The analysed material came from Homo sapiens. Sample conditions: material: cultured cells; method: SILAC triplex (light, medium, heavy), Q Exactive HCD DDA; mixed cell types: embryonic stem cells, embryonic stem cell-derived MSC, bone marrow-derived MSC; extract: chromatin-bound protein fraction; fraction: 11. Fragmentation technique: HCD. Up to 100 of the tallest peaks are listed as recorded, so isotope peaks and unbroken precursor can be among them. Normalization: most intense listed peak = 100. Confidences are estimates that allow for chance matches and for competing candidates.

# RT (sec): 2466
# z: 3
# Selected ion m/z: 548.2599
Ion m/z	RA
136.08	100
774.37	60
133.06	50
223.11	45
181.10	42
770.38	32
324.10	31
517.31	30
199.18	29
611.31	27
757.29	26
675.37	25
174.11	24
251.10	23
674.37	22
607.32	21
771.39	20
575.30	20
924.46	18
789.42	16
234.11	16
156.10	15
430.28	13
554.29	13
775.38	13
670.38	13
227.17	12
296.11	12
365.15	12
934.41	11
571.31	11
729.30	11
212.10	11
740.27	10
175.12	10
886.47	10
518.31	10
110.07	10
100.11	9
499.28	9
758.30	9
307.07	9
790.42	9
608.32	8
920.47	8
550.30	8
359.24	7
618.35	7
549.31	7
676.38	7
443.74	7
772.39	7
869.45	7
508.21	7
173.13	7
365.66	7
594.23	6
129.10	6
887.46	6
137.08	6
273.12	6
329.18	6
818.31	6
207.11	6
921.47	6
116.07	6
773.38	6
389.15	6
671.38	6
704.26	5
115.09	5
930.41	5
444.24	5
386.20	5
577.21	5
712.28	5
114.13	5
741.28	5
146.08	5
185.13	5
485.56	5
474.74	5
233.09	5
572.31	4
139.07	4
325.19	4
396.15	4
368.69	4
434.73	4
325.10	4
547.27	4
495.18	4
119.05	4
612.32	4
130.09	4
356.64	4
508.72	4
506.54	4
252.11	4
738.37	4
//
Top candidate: NNGHNGYPNGTSAALR
Confidence in the match: 99%
Formula: C67H103N25O24
Calculated mass: 1641.7608 Da
Mass error: -1.8 ppm
Cleavages seen: 9 of 15
Taxon: Homo sapiens
Interpreted peaks: 175.12 = y1 | 359.24 = y3 | 430.28 = y4 | 517.31 = y5 | 618.35 = y6 | 675.37 = y7 | 789.42 = y8 | 886.47 = y9 | 443.74 = y9^2 | 594.23 = b6 | 757.29 = b7 | 329.18 = y7-H2O^2 | 386.20 = y8-H2O^2 | 869.45 = y9-NH3 | 434.73 = y9-H2O^2 | 577.21 = b6-NH3 | 740.27 = b7-NH3 | 729.30 = a7 | 273.12 = int(NGT) | 110.07 = immonium H | 136.08 = immonium Y | 137.08 = immonium Y isotope | 444.24 = y9^2 isotope | 518.31 = y5 isotope | 741.28 = b7-NH3 isotope | 758.30 = b7 isotope | 790.42 = y8 isotope